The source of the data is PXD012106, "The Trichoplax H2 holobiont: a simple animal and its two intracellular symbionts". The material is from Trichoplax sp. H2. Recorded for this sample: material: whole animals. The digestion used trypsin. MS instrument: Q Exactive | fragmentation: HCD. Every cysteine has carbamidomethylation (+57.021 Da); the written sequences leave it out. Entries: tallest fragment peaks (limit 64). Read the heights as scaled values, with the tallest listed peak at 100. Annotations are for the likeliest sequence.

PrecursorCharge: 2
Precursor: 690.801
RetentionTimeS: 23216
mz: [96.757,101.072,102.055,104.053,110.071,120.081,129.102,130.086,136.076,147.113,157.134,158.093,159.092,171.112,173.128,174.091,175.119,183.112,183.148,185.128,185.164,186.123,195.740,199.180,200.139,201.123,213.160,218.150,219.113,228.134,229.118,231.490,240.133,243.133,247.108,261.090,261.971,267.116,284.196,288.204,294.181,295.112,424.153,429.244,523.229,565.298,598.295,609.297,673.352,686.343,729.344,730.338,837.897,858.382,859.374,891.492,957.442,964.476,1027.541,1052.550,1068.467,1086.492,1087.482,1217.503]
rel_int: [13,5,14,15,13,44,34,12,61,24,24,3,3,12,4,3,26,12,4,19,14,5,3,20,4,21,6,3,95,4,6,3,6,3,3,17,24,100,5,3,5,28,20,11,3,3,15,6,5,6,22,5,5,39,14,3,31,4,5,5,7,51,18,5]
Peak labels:
ion	m/z
Imm-E	102.055
Imm-M	104.053
Imm-F	120.081
Imm-Y	136.076
y1-NH3+	158.093
y1+	175.119
internal EV-CO	201.123
internal EV	229.118
internal ME	261.090
a2+	267.116
b2+	295.112
b3+	424.153
b4+	523.229
y4+	598.295
y5+	729.344
y6+	858.382
y7+	957.442
y8-H2O+	1068.467
y8+	1086.492
Best match: YMEVEMFFER [0.99]
Mods: none | Molecular formula: C63H89N13O18S2 | Theoretical neutral mass: 1379.5890 Da | Matched intensity: 52% | Bonds covered: 6 of 9 | From protein: ERAP1-like C-terminal domain-containing protein (TRIADDRAFT_55462, B3RUY9) | Protein positions: 238-247 | Neutral mass: 1379.587 Da